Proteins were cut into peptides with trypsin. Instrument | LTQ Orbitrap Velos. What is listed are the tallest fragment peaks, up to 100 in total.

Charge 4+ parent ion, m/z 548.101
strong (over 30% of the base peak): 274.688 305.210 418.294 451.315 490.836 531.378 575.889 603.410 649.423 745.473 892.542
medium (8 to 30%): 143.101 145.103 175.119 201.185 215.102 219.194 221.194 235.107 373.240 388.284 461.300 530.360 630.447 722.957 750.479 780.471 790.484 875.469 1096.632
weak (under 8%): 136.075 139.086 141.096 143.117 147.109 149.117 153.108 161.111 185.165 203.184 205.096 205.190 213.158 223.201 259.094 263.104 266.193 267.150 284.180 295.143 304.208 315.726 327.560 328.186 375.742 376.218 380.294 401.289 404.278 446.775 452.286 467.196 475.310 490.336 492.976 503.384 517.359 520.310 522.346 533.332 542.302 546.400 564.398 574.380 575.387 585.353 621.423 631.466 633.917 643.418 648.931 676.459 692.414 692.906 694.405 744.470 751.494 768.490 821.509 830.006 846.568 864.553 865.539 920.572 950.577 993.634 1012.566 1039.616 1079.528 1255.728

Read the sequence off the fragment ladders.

With m/z 548.101 and charge 4+, the precursor has a neutral mass of 2188.375 Da.

b series, read from the N-terminus, starting from a proton (1.007):
b1 418.294: +417.287 = L/I with the terminal +304.21
b2 531.378: +113.084 = L/I
b3 630.447: +99.069 = V
b4 745.473: +115.026 = D
b5 892.542: +147.069 = F
b6 1039.616: +147.074 = F
b7 1096.632: +57.016 = G
Step from the final b ion to the whole peptide (MH+ - H2O): 1074.74 = a gap of unknown composition

That gives (itraq8)-LLVDFFG[gap 1074.74]; these steps do not settle the rest. Mass does not tell L from I, so L stands for either.

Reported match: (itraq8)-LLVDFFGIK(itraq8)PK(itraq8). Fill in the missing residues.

The gap of 1074.74 is IK(itraq8)PK(itraq8), calculated 1074.737.
Calculated mass 2188.375 Da; observed 2188.375 Da.

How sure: 0.99
Fragment annotation: 185.165 [internal LV-CO] | 205.096 [internal FG] | 213.158 [internal LV] | 215.102 [internal VD] | 267.150 [internal FF-CO] | 274.688 [y2++] | 295.143 [internal FF] | 305.210 [whole tag] | 327.560 [y3+++] | 328.186 [internal LVD] | 418.294 [b1] | 451.315 [y1] | 490.836 [y3++] | 503.384 [a2] | 530.360 [y2-H2O] | 531.378 [b2] | 575.889 [y5++] | 603.410 [internal GIK(itraq8)] | 630.447 [b3] | 649.423 [y6++] | 722.957 [y7++] | 745.473 [b4] | 750.479 [internal FGIK(itraq8)] | 780.471 [y8++] | 821.509 [b9++] | 830.006 [y9++] | 892.542 [b5] | 1039.616 [b6] | 1096.632 [b7]